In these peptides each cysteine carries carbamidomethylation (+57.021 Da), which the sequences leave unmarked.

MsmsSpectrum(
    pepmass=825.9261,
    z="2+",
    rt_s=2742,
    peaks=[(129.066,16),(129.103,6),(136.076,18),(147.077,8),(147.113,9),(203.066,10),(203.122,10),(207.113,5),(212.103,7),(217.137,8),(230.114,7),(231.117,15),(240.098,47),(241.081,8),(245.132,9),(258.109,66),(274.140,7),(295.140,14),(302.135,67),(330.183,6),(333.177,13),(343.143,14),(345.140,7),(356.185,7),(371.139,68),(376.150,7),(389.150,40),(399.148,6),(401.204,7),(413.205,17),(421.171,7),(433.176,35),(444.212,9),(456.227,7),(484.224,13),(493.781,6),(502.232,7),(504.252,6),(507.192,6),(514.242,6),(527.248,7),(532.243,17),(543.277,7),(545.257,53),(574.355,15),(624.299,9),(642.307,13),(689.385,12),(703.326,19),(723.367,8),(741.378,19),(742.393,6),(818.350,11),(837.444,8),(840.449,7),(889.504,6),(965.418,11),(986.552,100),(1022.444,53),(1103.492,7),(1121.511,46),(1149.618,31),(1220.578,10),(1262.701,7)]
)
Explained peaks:
147.113	y1
574.355	y5
689.385	y6
889.504	y8
986.552	y9
493.781	y9 2+
1149.618	y10
1262.701	y11
258.109	b2
389.150	b3
502.232	b4
129.103	y1-H2O
240.098	b2-H2O
241.081	b2-NH3
371.139	b3-H2O
484.224	b4-H2O
230.114	a2
217.137	ML-CO internal
245.132	ML internal
345.140	DTQ internal
413.205	PTVD internal
444.212	VDTQ internal
642.307	PTVDTQ internal
136.076	Imm-Y
Suggested sequence: EQMLYPTVDTQVVK
How sure: 99%
Competing matches: nothing close
Modified residues: none; Calculated mass: 1649.8335 Da; Explained intensity: 48%; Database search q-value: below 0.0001; Precursor neutral mass: 1649.838 Da

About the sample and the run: The digesting enzyme was trypsin. Peptides were fragmented with HCD.